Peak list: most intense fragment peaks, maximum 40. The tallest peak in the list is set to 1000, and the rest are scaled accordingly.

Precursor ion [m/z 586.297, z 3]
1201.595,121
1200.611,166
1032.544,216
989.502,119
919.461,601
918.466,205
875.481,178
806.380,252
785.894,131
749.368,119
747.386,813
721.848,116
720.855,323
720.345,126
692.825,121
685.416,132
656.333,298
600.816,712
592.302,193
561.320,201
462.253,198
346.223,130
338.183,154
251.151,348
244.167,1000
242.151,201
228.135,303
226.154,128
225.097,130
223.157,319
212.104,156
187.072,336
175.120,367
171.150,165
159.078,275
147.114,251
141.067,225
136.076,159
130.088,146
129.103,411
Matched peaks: 175.120 [y(1) +R], 462.253 [y(3) +C[+71.0371]I], 561.320 [y(4) +V], 747.386 [y(6) +GE], 875.481 [y(7) +K], 1200.611 [y(10) +PNN], 600.816 [y(10)++], 187.072 [b(2) +GE], 592.302 [y(10)-NH3++], 656.333 [y(11)-H2O++], 720.855 [y(12)-NH3++], 159.078 [a(2)], 212.104 [internal-PN], 242.151 [internal-IQ]
Putative peptide: GEIQEPNNKGEVC[+71.0371]IR, probability 75%; another sequence or form, probability 25%
Neutral mass: 1755.869 Da

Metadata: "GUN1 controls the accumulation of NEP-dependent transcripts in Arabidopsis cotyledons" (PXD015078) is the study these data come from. Sample source (organism): Arabidopsis thaliana. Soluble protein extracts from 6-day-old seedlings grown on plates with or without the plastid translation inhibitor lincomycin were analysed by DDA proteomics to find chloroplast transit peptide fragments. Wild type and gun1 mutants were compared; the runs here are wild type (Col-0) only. Proteins were cut into peptides with trypsin. The mass spectrometer used for acquisition was Q Exactive.